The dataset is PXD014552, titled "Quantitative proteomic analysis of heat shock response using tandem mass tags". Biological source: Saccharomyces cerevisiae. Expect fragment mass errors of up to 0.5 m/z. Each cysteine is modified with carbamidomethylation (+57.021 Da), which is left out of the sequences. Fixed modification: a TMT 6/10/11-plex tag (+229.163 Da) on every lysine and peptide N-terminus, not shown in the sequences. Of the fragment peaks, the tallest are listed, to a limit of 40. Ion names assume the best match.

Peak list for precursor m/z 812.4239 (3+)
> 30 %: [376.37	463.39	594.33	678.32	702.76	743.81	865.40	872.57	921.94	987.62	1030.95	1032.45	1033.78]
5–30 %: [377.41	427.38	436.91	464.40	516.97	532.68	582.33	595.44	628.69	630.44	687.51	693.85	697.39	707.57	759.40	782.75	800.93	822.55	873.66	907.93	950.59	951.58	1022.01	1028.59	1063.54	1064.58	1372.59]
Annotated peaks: 376.37 -> y(1) | 377.41 -> y(1) iso1 | 436.91 -> b(6)++ | 463.39 -> y(2) | 464.40 -> y(2) iso1 | 516.97 -> b(7)++ | 594.33 -> y(3) | 595.44 -> y(3) iso1 | 630.44 -> b(4) | 702.76 -> y(11)++ | 707.57 -> y(4) | 743.81 -> b(12)++ | 759.40 -> b(5) | 782.75 -> y(12)++ | 822.55 -> y(5) | 865.40 -> b(14)++ | 872.57 -> b(6) | 873.66 -> b(6) iso1 | 921.94 -> b(15)++ | 950.59 -> y(6) | 951.58 -> y(6) iso1 | 1030.95 -> b(17)++ | 1032.45 -> b(7) | 1063.54 -> y(7) | 1064.58 -> y(7) iso1 | 1372.59 -> b(11)
First choice: DADVELCPGSVIQDLMSK
Reliability: 0.99
Modifications: only the fixed ones
Chemical formula: C98[13C]8H177N23[15N]2O35S2
Calculated monoisotopic mass: 2434.2489 Da
Error: +0.4 ppm
Matched intensity: 73%
Protein's organism: Saccharomyces cerevisiae
Neutral mass: 2434.250 Da
Order not shown by the fragments: D1-V4, P8-V11